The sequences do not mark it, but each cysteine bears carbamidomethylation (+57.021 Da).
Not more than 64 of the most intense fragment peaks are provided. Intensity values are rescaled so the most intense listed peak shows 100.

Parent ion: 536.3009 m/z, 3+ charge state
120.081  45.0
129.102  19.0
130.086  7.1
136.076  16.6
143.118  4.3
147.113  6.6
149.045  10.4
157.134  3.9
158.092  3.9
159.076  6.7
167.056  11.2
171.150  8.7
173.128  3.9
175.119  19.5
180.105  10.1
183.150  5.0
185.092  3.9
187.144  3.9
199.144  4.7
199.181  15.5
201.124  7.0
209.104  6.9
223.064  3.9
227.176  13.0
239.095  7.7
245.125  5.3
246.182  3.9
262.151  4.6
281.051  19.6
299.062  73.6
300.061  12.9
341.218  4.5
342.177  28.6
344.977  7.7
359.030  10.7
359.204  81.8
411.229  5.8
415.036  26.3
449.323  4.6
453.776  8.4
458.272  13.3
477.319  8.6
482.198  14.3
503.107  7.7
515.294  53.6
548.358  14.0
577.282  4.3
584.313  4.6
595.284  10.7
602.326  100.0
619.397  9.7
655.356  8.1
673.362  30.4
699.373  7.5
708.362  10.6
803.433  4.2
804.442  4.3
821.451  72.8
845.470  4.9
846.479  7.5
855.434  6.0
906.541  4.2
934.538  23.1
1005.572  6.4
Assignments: 175.119: y1 +R | 262.151: y2 +S | 359.204: y3 +P | 180.105: y3++ | 458.272: y4 +V | 515.294: y5 +G | 602.326: y6 +S | 227.176: b2 +LI | 158.092: y1-NH3 | 245.125: y2-NH3 | 342.177: y3-NH3 | 584.313: y6-H2O | 199.181: a2 | 159.076: AS internal | 173.128: SL-CO internal | 185.092: PS internal | 201.124: SL internal | 136.076: immonium Y
Top hit: LIYKASSLESGVPSR
Assignment confidence: 0.99
Intensity explained: 40% | Backbone bonds with an ion: 7 of 14 | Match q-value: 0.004 | Protein's organism: Homo sapiens | Measured neutral mass: 1605.881 Da | Specificity: one end was not made by the enzyme | Order not fixed by the main ion series: Y3-E9

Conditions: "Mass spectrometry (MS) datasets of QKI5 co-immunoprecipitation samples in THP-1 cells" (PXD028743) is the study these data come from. The biological material was derived from Homo sapiens. Co-immunoprecipitation of the RNA-binding protein QKI5 from nuclear lysates of THP-1 monocytic leukemia cells, followed by LC-MS/MS, to identify QKI5-interacting proteins. QKI5 pull-downs are compared with an IgG control pull-down. enzyme=trypsin. Data were collected with HCD fragmentation on Q Exactive.